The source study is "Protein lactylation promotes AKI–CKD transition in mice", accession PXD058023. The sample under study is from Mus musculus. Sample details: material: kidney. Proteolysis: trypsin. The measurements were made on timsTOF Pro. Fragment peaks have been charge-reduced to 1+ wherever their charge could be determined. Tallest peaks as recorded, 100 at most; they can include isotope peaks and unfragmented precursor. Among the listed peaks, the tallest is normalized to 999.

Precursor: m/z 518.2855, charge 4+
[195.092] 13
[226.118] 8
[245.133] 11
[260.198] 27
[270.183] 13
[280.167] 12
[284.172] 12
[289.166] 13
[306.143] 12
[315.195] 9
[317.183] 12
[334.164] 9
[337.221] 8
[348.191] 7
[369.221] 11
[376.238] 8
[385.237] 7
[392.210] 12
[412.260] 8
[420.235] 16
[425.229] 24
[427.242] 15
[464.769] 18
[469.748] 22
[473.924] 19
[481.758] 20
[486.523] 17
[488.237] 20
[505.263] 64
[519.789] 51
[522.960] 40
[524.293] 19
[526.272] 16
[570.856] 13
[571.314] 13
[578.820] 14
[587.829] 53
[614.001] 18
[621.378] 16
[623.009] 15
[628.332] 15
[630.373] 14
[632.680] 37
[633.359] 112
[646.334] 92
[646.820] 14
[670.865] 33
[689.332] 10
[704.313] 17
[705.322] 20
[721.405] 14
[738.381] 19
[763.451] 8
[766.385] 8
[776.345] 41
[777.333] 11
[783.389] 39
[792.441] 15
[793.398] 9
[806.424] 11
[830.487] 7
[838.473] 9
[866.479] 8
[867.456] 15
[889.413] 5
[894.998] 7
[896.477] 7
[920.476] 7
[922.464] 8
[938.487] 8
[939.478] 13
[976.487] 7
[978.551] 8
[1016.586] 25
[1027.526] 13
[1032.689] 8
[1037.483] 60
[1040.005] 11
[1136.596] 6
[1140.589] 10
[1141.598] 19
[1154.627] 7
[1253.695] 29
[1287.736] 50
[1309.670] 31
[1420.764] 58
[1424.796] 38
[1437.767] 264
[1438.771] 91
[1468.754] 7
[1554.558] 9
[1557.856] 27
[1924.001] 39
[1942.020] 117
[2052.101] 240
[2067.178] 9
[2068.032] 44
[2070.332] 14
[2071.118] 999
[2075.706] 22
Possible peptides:
1) GRPGHKPSILMLHGFSAHK, probability 0.99
PTMs: none
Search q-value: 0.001
Protein: Monoacylglycerol lipase ABHD6 (Abhd6, Q8R2Y0)
Neutral mass: 2069.113 Da
Order taken from the database: G1-H5, G14-A17
Assigned peaks:
| m/z | ion |
|---|---|
| 284.172 | y2 |
| 646.334 | y6 |
| 783.389 | y7 |
| 896.477 | y8 |
| 1027.526 | y9 |
| 1140.589 | y10 |
| 1253.695 | y11 |
| 670.865 | y12^2 |
| 1437.767 | y13 |
| 505.263 | b5 |
| 633.359 | b6 |
| 317.183 | b6^2 |
| 587.829 | b11^2 |
| 1287.736 | b12 |
| 1424.796 | b13 |
| 1924.001 | b18 |
| 488.237 | b5-NH3 |
| 578.820 | b11-H2O^2 |
| 306.143 | FSA internal |
| 420.235 | PGHK internal |
| 1438.771 | y13 isotope |